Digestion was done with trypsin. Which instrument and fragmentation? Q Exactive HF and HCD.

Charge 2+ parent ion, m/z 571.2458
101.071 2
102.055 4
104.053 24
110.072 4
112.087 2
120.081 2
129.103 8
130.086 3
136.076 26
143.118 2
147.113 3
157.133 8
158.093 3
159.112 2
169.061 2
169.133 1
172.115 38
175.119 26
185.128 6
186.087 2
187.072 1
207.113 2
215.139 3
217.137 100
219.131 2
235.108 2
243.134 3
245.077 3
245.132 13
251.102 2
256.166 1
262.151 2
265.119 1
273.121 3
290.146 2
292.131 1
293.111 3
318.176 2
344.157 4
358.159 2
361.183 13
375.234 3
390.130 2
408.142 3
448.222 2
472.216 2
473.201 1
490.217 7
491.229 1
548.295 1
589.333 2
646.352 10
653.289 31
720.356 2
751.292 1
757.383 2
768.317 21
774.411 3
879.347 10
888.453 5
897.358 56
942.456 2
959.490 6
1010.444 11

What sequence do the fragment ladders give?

Precursor at m/z 571.2458 and 2+, hence neutral mass 1140.477 Da.

y ladder (C-terminus first), start = water + proton (19.018):
y1 175.119: +156.101 = R
y2 290.146: +115.027 = D
y3 361.183: +71.037 = A
y5 653.289: +292.106 = a gap that fits E + Y (order open)
y6 768.317: +115.028 = D
y7 897.358: +129.041 = E
y8 1010.444: +113.086 = L/I
The last y ion falls 131.04 short of MH+, which corresponds to M

These steps get as far as MLED<gap 292.106>ADR, leaving the gaps open. Mass does not tell L from I, so L stands for either.

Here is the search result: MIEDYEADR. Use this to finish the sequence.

292.106: YE, 292.106 by calculation
Calculated mass 1140.476 Da; observed 1140.477 Da.

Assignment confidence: 0.99
Annotated peaks: 102.055 is Imm-E | 104.053 is Imm-M | 112.087 is Imm-R-NH3 | 136.076 is Imm-Y | 158.093 is y1-NH3+ | 175.119 is y1+ | 187.072 is internal-AD | 215.139 is internal-IE-CO | 217.137 is a2+ | 243.134 is internal-IE | 245.077 is internal-ED | 245.132 is b2+ | 265.119 is internal-YE-CO | 273.121 is y2-NH3+ | 290.146 is y2+ | 293.111 is internal-YE | 344.157 is y3-NH3+ | 358.159 is internal-IED | 361.183 is y3+ | 390.130 is internal-EDY-H2O | 408.142 is internal-EDY | 472.216 is y4-H2O+ | 473.201 is y4-NH3+ | 653.289 is y5+ | 751.292 is y6-NH3+ | 768.317 is y6+ | 879.347 is y7-H2O+ | 897.358 is y7+ | 1010.444 is y8+